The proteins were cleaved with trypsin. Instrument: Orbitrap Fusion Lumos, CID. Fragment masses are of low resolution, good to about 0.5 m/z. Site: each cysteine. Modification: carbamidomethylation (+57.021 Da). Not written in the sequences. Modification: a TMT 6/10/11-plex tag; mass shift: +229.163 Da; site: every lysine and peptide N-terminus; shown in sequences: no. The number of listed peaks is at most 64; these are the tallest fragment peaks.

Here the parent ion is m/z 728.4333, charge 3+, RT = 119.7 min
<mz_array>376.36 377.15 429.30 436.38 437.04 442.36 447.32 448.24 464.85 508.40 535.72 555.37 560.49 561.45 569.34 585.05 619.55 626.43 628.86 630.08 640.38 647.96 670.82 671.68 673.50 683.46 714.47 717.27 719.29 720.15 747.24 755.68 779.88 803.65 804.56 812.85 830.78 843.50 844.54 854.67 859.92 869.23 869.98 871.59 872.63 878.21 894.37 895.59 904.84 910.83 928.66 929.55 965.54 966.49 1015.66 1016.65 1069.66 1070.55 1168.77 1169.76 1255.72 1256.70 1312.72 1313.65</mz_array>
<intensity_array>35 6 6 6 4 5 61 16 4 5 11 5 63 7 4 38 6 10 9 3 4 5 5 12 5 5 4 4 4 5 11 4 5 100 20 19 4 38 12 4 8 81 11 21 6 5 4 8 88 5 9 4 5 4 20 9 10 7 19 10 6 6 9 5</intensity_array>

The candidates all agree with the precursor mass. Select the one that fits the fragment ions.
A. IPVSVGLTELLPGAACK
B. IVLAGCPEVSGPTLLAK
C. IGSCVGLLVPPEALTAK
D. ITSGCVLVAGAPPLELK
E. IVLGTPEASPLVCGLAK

B fits best.

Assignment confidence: 0.99
Peak identities: 376.36 = y1+; 447.32 = y2+; 560.49 = y3+; 673.50 = y4+; 871.59 = y6+; 436.38 = y6++; 928.66 = y7+; 464.85 = y7++; 1015.66 = y8+; 508.40 = y8++; 442.36 = b2+; 555.37 = b3+; 626.43 = b4+; 683.46 = b5+; 843.50 = b6+; 1069.66 = b8+; 535.72 = b8++; 1168.77 = b9+; 585.05 = b9++; 1255.72 = b10+; 1312.72 = b11+; 812.85 = b14++; 869.23 = b15++; 904.84 = b16++; 429.30 = y2-H2O+; 647.96 = b11-H2O++; 803.65 = b14-H2O++; 895.59 = b16-H2O++; 448.24 = y2+ isotope; 561.45 = y3+ isotope; 844.54 = b6+ isotope; 872.63 = y6+ isotope; 929.55 = y7+ isotope; 1016.65 = y8+ isotope; 1070.55 = b8+ isotope; 1169.76 = b9+ isotope; 1313.65 = b11+ isotope